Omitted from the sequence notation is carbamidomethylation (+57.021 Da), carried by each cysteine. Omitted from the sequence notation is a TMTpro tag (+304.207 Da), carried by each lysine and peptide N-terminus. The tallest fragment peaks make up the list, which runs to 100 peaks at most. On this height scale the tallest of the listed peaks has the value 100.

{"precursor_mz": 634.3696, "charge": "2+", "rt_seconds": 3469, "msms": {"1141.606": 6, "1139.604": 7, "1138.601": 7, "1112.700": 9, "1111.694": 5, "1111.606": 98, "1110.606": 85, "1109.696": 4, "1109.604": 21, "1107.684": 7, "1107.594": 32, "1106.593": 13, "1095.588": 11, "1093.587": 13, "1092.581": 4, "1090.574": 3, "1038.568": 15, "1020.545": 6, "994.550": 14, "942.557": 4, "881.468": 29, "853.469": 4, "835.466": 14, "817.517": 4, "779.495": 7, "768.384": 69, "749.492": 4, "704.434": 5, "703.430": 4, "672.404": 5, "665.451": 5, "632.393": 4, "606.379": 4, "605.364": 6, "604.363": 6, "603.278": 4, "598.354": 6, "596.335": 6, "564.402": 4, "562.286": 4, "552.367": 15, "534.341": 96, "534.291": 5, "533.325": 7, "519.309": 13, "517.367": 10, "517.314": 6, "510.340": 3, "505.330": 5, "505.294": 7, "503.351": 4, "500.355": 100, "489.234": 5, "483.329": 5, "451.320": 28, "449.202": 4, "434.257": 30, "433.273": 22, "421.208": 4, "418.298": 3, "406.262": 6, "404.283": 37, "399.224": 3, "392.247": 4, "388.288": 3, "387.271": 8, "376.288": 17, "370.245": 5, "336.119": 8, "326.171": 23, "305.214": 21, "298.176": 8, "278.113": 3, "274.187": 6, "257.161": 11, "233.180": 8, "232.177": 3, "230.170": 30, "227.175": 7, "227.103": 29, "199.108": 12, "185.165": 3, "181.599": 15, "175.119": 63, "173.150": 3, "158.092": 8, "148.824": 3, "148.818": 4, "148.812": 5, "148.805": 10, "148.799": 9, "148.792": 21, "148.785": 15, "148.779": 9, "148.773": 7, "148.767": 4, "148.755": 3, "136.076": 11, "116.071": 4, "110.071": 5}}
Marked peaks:
ion	m/z
imm. Y	136.08
y1-NH3	158.09
y1	175.12
y2-NH3	257.16
y2	274.19
tag ion	305.21
internal-YGD	336.12
y3-NH3	370.25
y3	387.27
internal-GDIL	399.22
b1	433.27
internal-YGDI	449.20
y4-NH3	483.33
y4	500.36
b2	596.34
y5-NH3	598.35
y6	672.40
b4	768.38
y7	835.47
a5	853.47
b5	881.47
b6	994.55
Hits:
  QYGDILVR, probability 0.99
Modified residues: only the fixed ones
Theoretical neutral mass: 1266.7257 Da
Precursor mass error: -0.8 ppm
Share of listed intensity explained: 30%
Backbone bonds with an ion: 6 of 7
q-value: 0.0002
Observed mass: 1266.725 Da

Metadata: Sample from Mus musculus. The sample: material: liver; mixed channels: liver from 8 mouse strains (129S1/SvImJ, A/J, C57BL/6J, CAST/EiJ, NOD/ShiLtJ, NZO/HlLtJ, PWK/PhJ, WSB/EiJ). Peptides were generated by digestion with trypsin. Instrument: Orbitrap Eclipse (fragmentation by HCD).